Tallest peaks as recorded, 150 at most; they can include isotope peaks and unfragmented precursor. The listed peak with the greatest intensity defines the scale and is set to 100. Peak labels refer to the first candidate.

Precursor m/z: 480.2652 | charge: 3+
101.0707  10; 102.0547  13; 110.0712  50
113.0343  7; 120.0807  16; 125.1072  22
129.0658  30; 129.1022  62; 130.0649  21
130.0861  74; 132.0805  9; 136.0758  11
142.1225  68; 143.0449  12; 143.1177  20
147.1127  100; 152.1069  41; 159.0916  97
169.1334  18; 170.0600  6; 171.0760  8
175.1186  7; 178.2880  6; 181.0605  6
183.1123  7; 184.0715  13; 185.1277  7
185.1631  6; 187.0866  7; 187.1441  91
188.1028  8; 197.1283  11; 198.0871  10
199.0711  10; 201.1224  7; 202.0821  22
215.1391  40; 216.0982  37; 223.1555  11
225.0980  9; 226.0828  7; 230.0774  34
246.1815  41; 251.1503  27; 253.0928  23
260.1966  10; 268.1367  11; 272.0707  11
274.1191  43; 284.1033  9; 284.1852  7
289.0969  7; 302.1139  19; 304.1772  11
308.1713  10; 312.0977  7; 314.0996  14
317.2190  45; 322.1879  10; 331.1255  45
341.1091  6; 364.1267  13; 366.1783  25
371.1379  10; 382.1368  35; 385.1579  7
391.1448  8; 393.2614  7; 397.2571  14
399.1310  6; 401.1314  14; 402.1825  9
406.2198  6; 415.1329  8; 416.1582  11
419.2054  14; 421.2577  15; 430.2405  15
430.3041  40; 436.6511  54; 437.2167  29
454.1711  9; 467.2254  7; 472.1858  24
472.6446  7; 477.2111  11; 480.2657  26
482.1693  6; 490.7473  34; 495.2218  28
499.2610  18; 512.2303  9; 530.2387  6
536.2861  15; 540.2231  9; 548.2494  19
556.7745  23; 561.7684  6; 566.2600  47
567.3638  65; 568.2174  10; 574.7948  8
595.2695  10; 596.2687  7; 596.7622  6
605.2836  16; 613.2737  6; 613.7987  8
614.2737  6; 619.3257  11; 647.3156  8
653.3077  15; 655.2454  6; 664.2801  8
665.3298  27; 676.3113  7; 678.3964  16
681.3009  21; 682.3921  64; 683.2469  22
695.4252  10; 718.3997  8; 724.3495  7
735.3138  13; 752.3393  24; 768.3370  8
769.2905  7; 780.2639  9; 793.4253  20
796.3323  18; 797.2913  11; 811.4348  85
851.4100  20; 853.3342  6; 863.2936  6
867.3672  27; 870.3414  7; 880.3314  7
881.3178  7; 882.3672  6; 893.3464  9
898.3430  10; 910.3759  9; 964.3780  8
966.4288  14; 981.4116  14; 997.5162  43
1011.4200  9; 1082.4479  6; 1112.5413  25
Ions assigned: 147.1127 = y1 +K, 260.1966 = y2 +L, 397.2571 = y3 +H, 567.3638 = y5 +GI, 284.1852 = y5(2+), 695.4252 = y6 +Q, 289.0969 = b2 +QC[+57.0215], 402.1825 = b3 +L, 530.2387 = b4 +Q, 129.1022 = y1-H2O, 130.0861 = y1-NH3, 678.3964 = y6-NH3, 272.0707 = b2-NH3, 385.1579 = b3-NH3, 512.2303 = b4-H2O, 613.2737 = b5-H2O, 101.0707 = a1, 480.2657 = p(3+), 110.0712 = immonium H
Top candidate: QC[+57.0215]LQTLQGIHLK [99%]
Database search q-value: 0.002
Specificity: one end was not made by the enzyme
Residues whose order the peaks leave open: Q1-C2, T5-L6, G8-I9

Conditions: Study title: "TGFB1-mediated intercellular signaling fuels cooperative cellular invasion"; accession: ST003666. The biological material was derived from Homo sapiens. Experimental condition: material: conditioned medium; strain: leader subpopulation. The digest was prepared with trypsin. Spectra were acquired by HCD fragmentation; the instrument was Thermo Orbitrap Fusion Lumos Tribrid.